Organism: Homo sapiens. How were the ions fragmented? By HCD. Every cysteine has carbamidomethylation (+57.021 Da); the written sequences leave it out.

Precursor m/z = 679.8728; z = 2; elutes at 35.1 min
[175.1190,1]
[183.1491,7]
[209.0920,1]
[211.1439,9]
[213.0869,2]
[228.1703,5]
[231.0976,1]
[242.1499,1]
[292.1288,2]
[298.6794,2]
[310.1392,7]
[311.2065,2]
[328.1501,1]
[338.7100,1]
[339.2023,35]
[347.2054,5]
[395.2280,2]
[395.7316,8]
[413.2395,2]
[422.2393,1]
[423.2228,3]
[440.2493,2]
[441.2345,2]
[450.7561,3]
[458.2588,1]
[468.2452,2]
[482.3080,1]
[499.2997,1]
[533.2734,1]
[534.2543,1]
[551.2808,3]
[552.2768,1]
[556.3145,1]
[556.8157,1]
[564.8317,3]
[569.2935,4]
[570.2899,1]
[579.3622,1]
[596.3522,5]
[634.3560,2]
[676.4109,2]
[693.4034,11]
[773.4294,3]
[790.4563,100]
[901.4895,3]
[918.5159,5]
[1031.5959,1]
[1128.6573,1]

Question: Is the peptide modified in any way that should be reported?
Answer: No.

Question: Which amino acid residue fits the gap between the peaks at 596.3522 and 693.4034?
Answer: The spacing of 97.0512 matches proline (P), whose residue mass is 97.0528.

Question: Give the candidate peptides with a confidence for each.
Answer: ETPLQPPPPVQR - secure

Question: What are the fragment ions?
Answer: y1 at 175.1190, internal-PL-28 at 183.1491, internal-PL at 211.1439, b2-18 at 213.0869, b2 at 231.0976, internal-LQ at 242.1499, b3-18 at 310.1392, b3 at 328.1501, internal-PLQ at 339.2023, y6^2+ at 347.2054, y7^2+ at 395.7316, a4 at 413.2395, internal-PPVQ at 422.2393, b4-18 at 423.2228, internal-TPLQ at 440.2493, b4 at 441.2345, y4 at 499.2997, b5-18 at 551.2808, y10-17^2+ at 556.3145, y10-17^2+ 13C at 556.8157, y10^2+ at 564.8317, b5 at 569.2935, y5 at 596.3522, y6 at 693.4034, y7-17 at 773.4294, y7 at 790.4563, y8-17 at 901.4895, y8 at 918.5159, y9 at 1031.5959, y10 at 1128.6573

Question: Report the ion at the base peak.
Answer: Identity of m/z 790.4563: y7 - the last 7 residues (PPPPVQR), charge 1+.

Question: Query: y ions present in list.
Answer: y1, y4, y5, y6, y7, y8, y9 and y10.

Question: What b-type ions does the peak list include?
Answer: b2, b3, b4 and b5.

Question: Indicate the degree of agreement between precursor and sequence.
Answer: The computed m/z is 679.8750; the error is therefore -3.2 ppm.